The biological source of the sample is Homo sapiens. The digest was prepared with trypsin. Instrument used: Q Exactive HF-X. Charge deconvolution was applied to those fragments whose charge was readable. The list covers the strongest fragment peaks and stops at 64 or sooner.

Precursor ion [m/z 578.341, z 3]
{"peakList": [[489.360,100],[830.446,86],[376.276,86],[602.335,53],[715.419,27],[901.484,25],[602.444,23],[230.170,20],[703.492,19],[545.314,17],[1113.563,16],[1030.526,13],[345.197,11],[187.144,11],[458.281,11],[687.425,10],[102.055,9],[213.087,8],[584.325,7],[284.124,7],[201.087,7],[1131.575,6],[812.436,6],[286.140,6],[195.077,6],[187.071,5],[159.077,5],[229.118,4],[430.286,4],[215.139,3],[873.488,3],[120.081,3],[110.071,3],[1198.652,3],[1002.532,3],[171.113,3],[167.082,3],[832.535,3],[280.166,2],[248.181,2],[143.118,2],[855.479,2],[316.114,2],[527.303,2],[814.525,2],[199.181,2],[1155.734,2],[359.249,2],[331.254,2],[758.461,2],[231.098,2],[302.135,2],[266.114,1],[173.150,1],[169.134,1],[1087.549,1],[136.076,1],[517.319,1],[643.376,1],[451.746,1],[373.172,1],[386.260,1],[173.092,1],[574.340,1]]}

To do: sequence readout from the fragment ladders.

Given a precursor m/z of 578.341 and a charge of 3+, the neutral mass equals 1732.001 Da.

Take water plus a proton (19.018) as the start and read the y series from the C-terminus:
y1 376.276: +357.258 = K(+229.16)
y2 489.360: +113.084 = L/I
y3 602.444: +113.084 = L/I
y4 703.492: +101.048 = T
y5 832.535: +129.043 = E
Whole peptide (MH+) minus the last y ion: 900.47 = an unread stretch

From the N-terminus, the b series, with one proton (1.007) as its origin:
b1 345.197: +344.190 = D with the terminal +229.16
b2 458.281: +113.084 = L/I
b3 545.314: +87.033 = S
b4 602.335: +57.021 = G
b5 715.419: +113.084 = L/I
b6 830.446: +115.027 = D
b7 901.484: +71.038 = A
b8 1030.526: +129.042 = E
b9 1131.575: +101.049 = T
The last b ion falls 583.42 short of MH+ minus water, which corresponds to an unread stretch

Assigned peptide [+229.1629]-DLSGLDAETLLK[+229.1629], theoretical mass 1732.002 Da. The mass differences alone cannot distinguish L from I.

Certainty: near certain
Identified fragments:
489.360: y2
830.446: b6
376.276: y1
602.335: b4
715.419: b5
901.484: b7
602.444: y3
230.170: cleaved tag
703.492: y4
545.314: b3
1113.563: b9-H2O
1030.526: b8
345.197: b1
187.144: internal TL-CO
458.281: b2
687.425: a5
102.055: imm E
213.087: internal ET-H2O
584.325: b4-H2O
284.124: internal AET-H2O
201.087: internal AE
1131.575: b9
812.436: b6-H2O
286.140: internal GLD
187.071: internal DA
159.077: internal DA-CO
229.118: internal LD
430.286: a2
215.139: internal TL
873.488: a7
1002.532: a8
171.113: internal GL
832.535: y5
143.118: internal GL-CO
316.114: internal DAE
527.303: b3-H2O
814.525: y5-H2O
359.249: y1-NH3
231.098: internal ET
302.135: internal AET
517.319: a3
373.172: internal SGLD
173.092: internal AE-CO
574.340: a4